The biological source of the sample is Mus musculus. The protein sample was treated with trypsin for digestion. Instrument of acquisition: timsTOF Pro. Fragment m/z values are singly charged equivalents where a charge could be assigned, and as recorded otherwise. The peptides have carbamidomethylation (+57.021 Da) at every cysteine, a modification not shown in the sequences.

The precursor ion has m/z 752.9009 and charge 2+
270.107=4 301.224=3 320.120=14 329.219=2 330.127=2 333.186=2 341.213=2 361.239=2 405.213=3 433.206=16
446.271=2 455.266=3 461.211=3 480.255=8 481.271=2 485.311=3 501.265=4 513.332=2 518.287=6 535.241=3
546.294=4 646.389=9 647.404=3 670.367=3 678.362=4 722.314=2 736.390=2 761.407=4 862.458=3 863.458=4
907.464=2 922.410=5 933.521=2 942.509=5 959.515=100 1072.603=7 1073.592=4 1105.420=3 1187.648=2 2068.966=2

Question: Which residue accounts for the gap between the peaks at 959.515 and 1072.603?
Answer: Spacing 113.088 -> leucine or isoleucine (L/I), residue mass 113.084.

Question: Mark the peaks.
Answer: 446.27 [y4]; 646.39 [y6 +LS]; 761.41 [y7 +D]; 862.46 [y8 +T]; 959.52 [y9 +P]; 480.26 [y9++]; 1072.60 [y10 +L]; 320.12 [b3 +DGF]; 433.21 [b4 +L]; 546.29 [b5 +L]; 405.21 [a4]

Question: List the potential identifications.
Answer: DGFLLPTDLSSLAR
Confidence: high, 99%

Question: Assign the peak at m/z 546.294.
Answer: m/z 546.294 corresponds to b5, i.e. the first 5 residues (DGFLL), charge 1+.